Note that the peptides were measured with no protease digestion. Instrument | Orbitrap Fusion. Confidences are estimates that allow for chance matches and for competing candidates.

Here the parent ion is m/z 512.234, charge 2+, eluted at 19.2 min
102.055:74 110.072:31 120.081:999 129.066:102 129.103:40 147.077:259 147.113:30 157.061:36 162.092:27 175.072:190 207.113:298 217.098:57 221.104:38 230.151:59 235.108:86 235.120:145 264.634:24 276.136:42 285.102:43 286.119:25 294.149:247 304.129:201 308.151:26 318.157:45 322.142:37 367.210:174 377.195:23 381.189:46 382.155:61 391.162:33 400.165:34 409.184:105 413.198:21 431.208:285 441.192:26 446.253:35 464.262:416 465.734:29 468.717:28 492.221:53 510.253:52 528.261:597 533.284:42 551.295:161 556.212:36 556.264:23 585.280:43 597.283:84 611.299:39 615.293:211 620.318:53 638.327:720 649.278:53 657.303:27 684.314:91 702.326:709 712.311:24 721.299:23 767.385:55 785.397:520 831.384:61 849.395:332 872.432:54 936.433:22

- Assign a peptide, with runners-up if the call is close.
  SSFSSPHM[+15.9949]K 99%

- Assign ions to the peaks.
  Imm-H at 110.072; Imm-F at 120.081; y1-H2O at 129.103; a2 at 147.077; y1 at 147.113; b2-H2O at 157.061; b2 at 175.072; internal SF-CO at 207.113; internal SF-H2O at 217.098; y2-CH4SO at 230.151; internal SF at 235.108; internal PH at 235.120; y4²⁺ at 264.634; y2-H2O at 276.136; internal HM[+15.9949] at 285.102; y2 at 294.149; b3-H2O at 304.129; y5²⁺ at 308.151; b3 at 322.142; y3-CH4SO at 367.210; internal PHM[+15.9949] at 382.155; b4-H2O at 391.162; internal SSPH at 409.184; y3-H2O at 413.198; y3 at 431.208; y4-CH4SO at 464.262; y8²⁺ at 468.717; y4-H2O at 510.253; y4 at 528.261; y5-CH4SO at 551.295; y5-H2O at 597.283; y5 at 615.293; y6-CH4SO at 638.327; y6-H2O at 684.314; y6 at 702.326; b7-H2O at 712.311; y7-CH4SO at 785.397; y7-H2O at 831.384; y7 at 849.395; y8-CH4SO at 872.432; y8 at 936.433

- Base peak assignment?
  The peak at m/z 120.081 is Imm-F: the immonium ion of phenylalanine.